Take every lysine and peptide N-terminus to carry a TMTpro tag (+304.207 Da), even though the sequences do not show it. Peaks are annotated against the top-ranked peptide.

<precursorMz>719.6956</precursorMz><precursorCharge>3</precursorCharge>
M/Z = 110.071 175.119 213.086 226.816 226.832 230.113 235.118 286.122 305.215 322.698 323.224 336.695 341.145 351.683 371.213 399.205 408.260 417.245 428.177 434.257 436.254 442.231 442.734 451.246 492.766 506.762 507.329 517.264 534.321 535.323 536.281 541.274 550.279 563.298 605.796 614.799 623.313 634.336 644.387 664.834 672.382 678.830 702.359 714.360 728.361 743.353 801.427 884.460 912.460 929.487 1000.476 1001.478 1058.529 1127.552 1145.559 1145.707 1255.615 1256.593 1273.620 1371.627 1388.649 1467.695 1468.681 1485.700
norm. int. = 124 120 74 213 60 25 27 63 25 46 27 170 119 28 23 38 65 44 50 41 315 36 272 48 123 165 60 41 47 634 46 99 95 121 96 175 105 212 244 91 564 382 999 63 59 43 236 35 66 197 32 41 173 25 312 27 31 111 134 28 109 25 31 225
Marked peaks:
702.359	y6
535.323	b2
672.382	b3
678.830	b9 2+
436.254	b1
1145.559	y10
442.734	b5 2+
644.387	a3
801.427	y7
1485.700	y13
929.487	y8
614.799	b8 2+
1058.529	y9
336.695	b3 2+
506.762	b6 2+
1273.620	y11
110.071	imm(H)
175.119	y1
341.145	int PDQ
1256.593	y11-NH3
1388.649	y12
541.274	b7-H2O 2+
605.796	b8-H2O 2+
550.279	b7 2+
213.086	int PD
912.460	y8-NH3
408.260	a1
286.122	int PGM
507.329	a2
728.361	b10 2+
428.177	int PDQS
417.245	y3
743.353	y13 2+
399.205	int PGMI
884.460	b5
1255.615	y11-H2O
1468.681	y13-NH3
351.683	y6 2+
1371.627	y12-NH3
235.118	int HP
1127.552	y10-H2O
1467.695	y13-H2O
305.215	cleaved tag
Top hit: MVHPDQSEQVPGMIER [99%]
Modifications: only the fixed ones | Chemical formula: C85[13C]7H150N24[15N]2O29S2 | Theoretical neutral mass: 2156.0679 Da | Precursor mass error: -1.4 ppm | Measured neutral mass: 2156.065 Da

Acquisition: Enzyme used for proteolysis: trypsin. Tandem mass spectra were obtained on Orbitrap Fusion Lumos.